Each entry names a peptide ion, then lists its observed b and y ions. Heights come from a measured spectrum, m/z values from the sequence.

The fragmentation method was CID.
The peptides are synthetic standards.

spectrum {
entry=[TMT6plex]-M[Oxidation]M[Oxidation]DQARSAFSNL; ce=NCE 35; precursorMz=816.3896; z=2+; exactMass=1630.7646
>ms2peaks
    638.314/4 <y6>
    639.268/46 <b3>
    650.305/12 <b9++>
    693.821/8 <b10++>
    750.842/42 <b11++>
    767.327/4 <b4>
    794.416/8 <y7>
    865.453/4 <y8>
    993.511/100 <y9>
    994.465/42 <b6>
    1255.574/4 <y11>
}

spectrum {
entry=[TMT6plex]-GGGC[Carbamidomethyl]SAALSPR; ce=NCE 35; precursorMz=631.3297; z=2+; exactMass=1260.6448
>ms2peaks
    272.172/21 <y2>
    287.192/13 <b1>
    307.685/4 <y6++>
    344.213/6 <b2>
    351.201/36 <y7++>
    359.204/18 <y3>
    401.235/13 <b3>
    431.216/8 <y8++>
    459.727/15 <y9++>
    472.288/12 <y4>
    488.237/10 <y10++>
    543.325/21 <y5>
    561.265/17 <b4>
    614.362/74 <y6>
    648.297/17 <b5>
    701.394/21 <y7>
    719.334/42 <b6>
    790.372/100 <b7>
    861.425/9 <y8>
    903.456/83 <b8>
    918.446/13 <y9>
    975.468/21 <y10>
    990.488/87 <b9>
    1087.540/28 <b10>
}

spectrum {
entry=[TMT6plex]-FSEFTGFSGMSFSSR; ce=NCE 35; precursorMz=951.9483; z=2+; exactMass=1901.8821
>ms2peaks
    349.183/30 <y3>
    377.239/40 <b1>
    464.271/30 <b2>
    496.251/5 <y4>
    583.283/20 <y5>
    593.313/95 <b3>
    714.324/15 <y6>
    720.317/30 <y13++>
    740.382/70 <b4>
    771.345/35 <y7>
    841.429/65 <b5>
    858.377/55 <y8>
    898.451/65 <b6>
    1005.446/30 <y9>
    1045.519/55 <b7>
    1062.467/100 <y10>
    1132.551/40 <b8>
    1163.515/90 <y11>
    1189.573/25 <b9>
    1310.583/95 <y12>
    1320.613/35 <b10>
    1407.645/25 <b11>
    1439.626/30 <y13>
    1526.658/75 <y14>
    1554.714/10 <b12>
    1641.746/5 <b13>
    1728.778/25 <b14>
}

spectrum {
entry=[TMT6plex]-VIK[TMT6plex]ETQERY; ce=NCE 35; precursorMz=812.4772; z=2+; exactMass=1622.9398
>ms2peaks
    329.239/18 <b1>
    338.182/18 <y2>
    442.323/9 <b2>
    464.815/6 <b4++>
    467.225/4 <y3>
    515.339/7 <b5++>
    579.368/10 <b6++>
    591.819/6 <y7++>
    595.283/6 <y4>
    643.890/32 <b7++>
    648.361/15 <y8++>
    696.331/52 <y5>
    721.940/100 <b8++>
    799.581/13 <b3>
    825.374/12 <y6>
    928.623/46 <b4>
    1029.671/5 <b5>
    1157.729/9 <b6>
    1182.632/17 <y7>
    1286.772/33 <b7>
    1295.716/33 <y8>
}

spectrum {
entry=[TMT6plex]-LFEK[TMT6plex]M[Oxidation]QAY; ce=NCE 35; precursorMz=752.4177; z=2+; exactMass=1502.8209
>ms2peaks
    343.254/31 <b1>
    488.815/23 <b4++>
    490.323/14 <b2>
    507.760/2 <y6++>
    528.212/2 <y4>
    562.333/12 <b5++>
    581.294/2 <y7++>
    619.365/39 <b3>
    626.362/58 <b6++>
    661.881/100 <b7++>
    885.470/24 <y5>
    976.623/7 <b4>
    1014.513/12 <y6>
    1123.659/3 <b5>
    1161.581/32 <y7>
}

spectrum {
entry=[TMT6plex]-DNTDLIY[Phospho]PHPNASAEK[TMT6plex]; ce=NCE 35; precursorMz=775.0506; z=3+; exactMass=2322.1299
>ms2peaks
    345.197/6 <b1>
    376.276/19 <y1>
    424.737/1 <y6++>
    459.240/4 <b2>
    473.264/21 <y7++>
    505.318/11 <y2>
    541.793/11 <y8++>
    560.288/4 <b3>
    576.355/14 <y3>
    590.320/40 <y9++>
    663.387/19 <y4>
    675.315/60 <b4>
    689.816/27 <b9++>
    711.834/15 <y10++>
    734.425/22 <y5>
    738.342/3 <b10++>
    788.399/19 <b5>
    795.364/16 <b11++>
    824.919/45 <y12++>
    830.882/7 <b12++>
    848.468/8 <y6>
    874.398/4 <b13++>
    901.483/28 <b6>
    909.917/1 <b14++>
    932.956/2 <y14++>
    945.520/100 <y7>
    974.438/10 <b15++>
    989.977/9 <y15++>
    1082.579/3 <y8>
    1144.512/39 <b7>
    1179.632/7 <y9>
    1378.624/7 <b9>
}

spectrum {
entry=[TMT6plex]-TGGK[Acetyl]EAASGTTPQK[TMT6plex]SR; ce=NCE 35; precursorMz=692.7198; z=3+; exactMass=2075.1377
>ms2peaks
    262.151/3 <y2>
    308.187/18 <b4++>
    310.208/2 <y3++>
    331.218/16 <b1>
    372.708/20 <b5++>
    388.239/6 <b2>
    408.227/28 <b6++>
    422.764/39 <y5++>
    443.745/11 <b7++>
    445.261/12 <b3>
    473.288/18 <y6++>
    487.261/17 <b8++>
    515.772/7 <b9++>
    523.811/19 <y7++>
    552.322/15 <y8++>
    566.296/8 <b10++>
    595.838/29 <y9++>
    615.366/37 <b4>
    616.820/15 <b11++>
    619.409/11 <y3>
    631.357/29 <y10++>
    665.346/36 <b12++>
    666.875/95 <y11++>
    729.375/2 <b13++>
    731.397/6 <y12++>
    744.409/72 <b5>
    747.467/5 <y4>
    815.446/37 <b6>
    816.449/25 <y13++>
    844.520/100 <y5>
    873.471/82 <y15++>
    886.483/47 <b7>
    908.004/21 <b14++>
    945.568/20 <y6>
    951.520/55 <b15++>
    973.515/21 <b8>
    1030.537/12 <b9>
    1046.616/10 <y7>
    1103.637/27 <y8>
    1131.584/10 <b10>
    1190.669/18 <y9>
    1232.632/10 <b11>
    1261.706/7 <y10>
    1332.743/3 <y11>
    1457.743/1 <b13>
    1461.786/1 <y12>
}

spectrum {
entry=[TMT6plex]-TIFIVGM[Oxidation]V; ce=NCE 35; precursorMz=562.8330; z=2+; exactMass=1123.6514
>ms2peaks
    265.122/10 <y2>
    322.143/41 <y3>
    421.212/41 <y4>
    444.302/10 <b2>
    534.296/14 <y5>
    591.370/10 <b3>
    681.364/6 <y6>
    704.454/67 <b4>
    803.523/100 <b5>
    860.544/31 <b6>
    1007.580/4 <b7>
}

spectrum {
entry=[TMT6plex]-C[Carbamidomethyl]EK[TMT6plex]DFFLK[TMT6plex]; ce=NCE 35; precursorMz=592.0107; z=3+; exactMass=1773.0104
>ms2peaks
    376.276/8 <y1>
    390.201/2 <b1>
    438.754/4 <b3++>
    489.360/8 <y2>
    496.268/100 <b4++>
    519.243/4 <b2>
    569.802/12 <b5++>
    628.394/9 <y6++>
    636.428/7 <y3>
    643.336/12 <b6++>
    692.916/6 <y7++>
    699.878/10 <b7++>
    783.497/33 <y4>
    898.524/2 <y5>
    991.528/2 <b4>
}

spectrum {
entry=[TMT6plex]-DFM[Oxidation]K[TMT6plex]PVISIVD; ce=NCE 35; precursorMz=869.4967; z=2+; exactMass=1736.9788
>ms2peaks
    345.197/11 <b1>
    346.197/2 <y3>
    492.266/5 <b2>
    546.313/1 <y5>
    547.309/3 <b5++>
    550.350/6 <y8++>
    596.844/15 <b6++>
    639.301/16 <b3>
    645.382/1 <y6>
    653.386/38 <b7++>
    696.902/43 <b8++>
    697.402/49 <y10++>
    742.435/8 <y7>
    753.444/46 <b9++>
    802.978/100 <b10++>
    996.559/8 <b4>
    1099.692/4 <y8>
    1192.680/3 <b6>
    1246.728/1 <y9>
    1305.764/3 <b7>
    1392.796/1 <b8>
    1393.796/5 <y10>
}

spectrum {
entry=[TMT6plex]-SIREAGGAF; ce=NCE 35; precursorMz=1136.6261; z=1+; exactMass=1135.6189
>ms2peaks
    317.202/2 <b1>
    422.203/1 <y5>
    430.286/20 <b2>
    586.387/33 <b3>
    707.347/22 <y7>
    715.430/30 <b4>
    786.467/19 <b5>
    820.431/27 <y8>
    843.489/17 <b6>
    900.510/19 <b7>
    971.547/100 <b8>
}